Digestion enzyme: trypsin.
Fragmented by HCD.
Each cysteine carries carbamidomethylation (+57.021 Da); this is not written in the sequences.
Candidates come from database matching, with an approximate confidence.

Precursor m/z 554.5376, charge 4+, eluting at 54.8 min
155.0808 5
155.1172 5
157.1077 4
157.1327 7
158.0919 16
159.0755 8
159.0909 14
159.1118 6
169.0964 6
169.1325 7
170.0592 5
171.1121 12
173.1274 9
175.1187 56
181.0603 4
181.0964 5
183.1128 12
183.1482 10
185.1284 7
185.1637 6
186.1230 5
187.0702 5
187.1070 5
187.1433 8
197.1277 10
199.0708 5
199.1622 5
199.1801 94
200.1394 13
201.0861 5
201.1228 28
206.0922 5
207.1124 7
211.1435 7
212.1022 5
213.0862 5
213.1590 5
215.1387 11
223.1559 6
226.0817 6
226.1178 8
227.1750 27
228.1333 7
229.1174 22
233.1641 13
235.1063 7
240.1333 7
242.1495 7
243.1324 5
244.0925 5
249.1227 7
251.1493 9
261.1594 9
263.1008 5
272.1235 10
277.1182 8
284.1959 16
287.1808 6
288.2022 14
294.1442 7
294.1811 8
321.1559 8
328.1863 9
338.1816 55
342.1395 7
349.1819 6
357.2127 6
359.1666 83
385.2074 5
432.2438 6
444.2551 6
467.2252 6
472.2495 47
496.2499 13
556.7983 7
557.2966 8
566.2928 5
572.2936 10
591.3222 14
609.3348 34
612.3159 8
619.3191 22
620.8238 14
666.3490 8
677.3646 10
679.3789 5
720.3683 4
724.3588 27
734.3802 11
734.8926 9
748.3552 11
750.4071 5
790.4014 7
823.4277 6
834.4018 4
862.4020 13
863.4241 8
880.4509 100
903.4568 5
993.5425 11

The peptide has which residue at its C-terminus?
Residue: arginine (R).

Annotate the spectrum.
175.1187 -> y1 +R; 338.1816 -> y2 +Y; 467.2252 -> y3 +E; 566.2928 -> y4 +V; 679.3789 -> y5 +L; 556.7983 -> y8++ +NYR; 620.8238 -> y9++ +Q; 677.3646 -> y10++ +L; 734.3802 -> y11++ +N; 359.1666 -> b3 +RSD; 472.2495 -> b4 +L; 619.3191 -> b5 +F; 748.3552 -> b6 +E; 862.4020 -> b7 +N; 157.1077 -> y1-H2O; 158.0919 -> y1-NH3; 321.1559 -> y2-NH3; 612.3159 -> y9-NH3++; 790.4014 -> y12-NH3++; 342.1395 -> b3-NH3; 444.2551 -> a4; 591.3222 -> a5; 720.3683 -> a6; 557.2966 -> y8++ M+1

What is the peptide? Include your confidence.
RSDLFENLQNYRLVEYR
Confidence: 0.99
Further peaks fit a co-eluting peptide: IIGVDLFSSR/2 at m/z 553.81, with 227.1750 -> b2; 284.1959 -> b3; 349.1819 -> y3; 496.2499 -> y4; 609.3348 -> y5; 724.3588 -> y6; 823.4277 -> y7; 880.4509 -> y8